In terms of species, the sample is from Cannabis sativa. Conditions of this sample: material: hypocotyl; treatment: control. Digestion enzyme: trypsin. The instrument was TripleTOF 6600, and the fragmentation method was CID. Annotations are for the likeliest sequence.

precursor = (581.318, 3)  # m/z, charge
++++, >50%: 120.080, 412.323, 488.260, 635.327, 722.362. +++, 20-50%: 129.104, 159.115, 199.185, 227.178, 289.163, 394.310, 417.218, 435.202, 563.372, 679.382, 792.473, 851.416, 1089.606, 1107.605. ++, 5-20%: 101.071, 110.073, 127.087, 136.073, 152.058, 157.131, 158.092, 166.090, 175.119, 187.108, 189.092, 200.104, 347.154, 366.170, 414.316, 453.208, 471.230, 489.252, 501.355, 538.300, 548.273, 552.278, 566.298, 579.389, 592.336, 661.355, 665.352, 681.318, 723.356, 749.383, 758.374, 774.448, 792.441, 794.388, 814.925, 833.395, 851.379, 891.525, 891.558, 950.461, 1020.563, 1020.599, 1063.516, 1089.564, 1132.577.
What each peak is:
mz,ion
175.119,y1 +R
289.163,y3 +GG
417.218,y4 +Q
488.260,y5 +A
635.327,y6 +F
722.362,y7 +S
851.416,y8 +E
950.461,y9 +V
758.374,y14^2+
814.925,y15^2+ +L
227.178,b2 +IL
592.336,b5 +IDH
679.382,b6 +S
792.473,b7 +I
891.525,b8 +V
1020.563,b9 +E
1107.605,b10 +S
158.092,y1-NH3
471.230,y5-NH3
833.395,y8-H2O
1132.577,y11-H2O
749.383,y14-H2O^2+
661.355,b6-H2O
774.448,b7-H2O
1089.606,b10-H2O
200.104,int(AQ)
453.208,int(IDHS)
101.071,imm Q
110.073,imm H
120.080,imm F
Top candidate: ILIDHSIVESFAQGGR, firm
Chemical formula: C77H124N22O24
Matched intensity: 60%